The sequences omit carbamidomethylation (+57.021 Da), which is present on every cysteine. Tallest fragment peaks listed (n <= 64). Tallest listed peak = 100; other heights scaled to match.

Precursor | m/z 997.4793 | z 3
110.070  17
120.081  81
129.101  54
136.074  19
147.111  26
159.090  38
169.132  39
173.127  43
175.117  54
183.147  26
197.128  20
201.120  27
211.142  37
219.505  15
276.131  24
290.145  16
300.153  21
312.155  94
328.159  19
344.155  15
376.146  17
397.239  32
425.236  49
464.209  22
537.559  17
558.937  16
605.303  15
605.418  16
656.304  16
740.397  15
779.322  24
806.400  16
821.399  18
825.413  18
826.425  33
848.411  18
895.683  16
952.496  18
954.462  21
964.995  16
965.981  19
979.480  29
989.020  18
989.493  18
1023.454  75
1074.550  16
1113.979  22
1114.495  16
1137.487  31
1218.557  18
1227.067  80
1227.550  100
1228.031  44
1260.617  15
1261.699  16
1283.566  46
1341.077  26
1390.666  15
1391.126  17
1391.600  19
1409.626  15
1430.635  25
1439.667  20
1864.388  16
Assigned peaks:
* 175.117 = y1+
* 290.145 = y2+
* 779.322 = y6+
* 1023.454 = y8+
* 1137.487 = y9+
* 1113.979 = y18++
* 1227.067 = y20++
* 1283.566 = y21++
* 1341.077 = y22++
* 211.142 = b2+
* 425.236 = b4+
* 1218.557 = y10-H2O+
* 1430.635 = y24-NH3++
* 183.147 = a2+
* 397.239 = a4+
* 120.081 = immonium F
ID: IPVDLPEARCLCLGCVNPFTMQEDR
Assignment confidence: 0.90
PTMs: only the fixed ones
Molecular formula: C126H204N36O40S4
Theoretical neutral mass: 2989.3918 Da
Bonds covered: 10 of 24
Observed mass: 2989.416 Da

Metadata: Recorded for this sample: run type: standard. The spectra were recorded with HCD fragmentation. Material: synthetic peptides.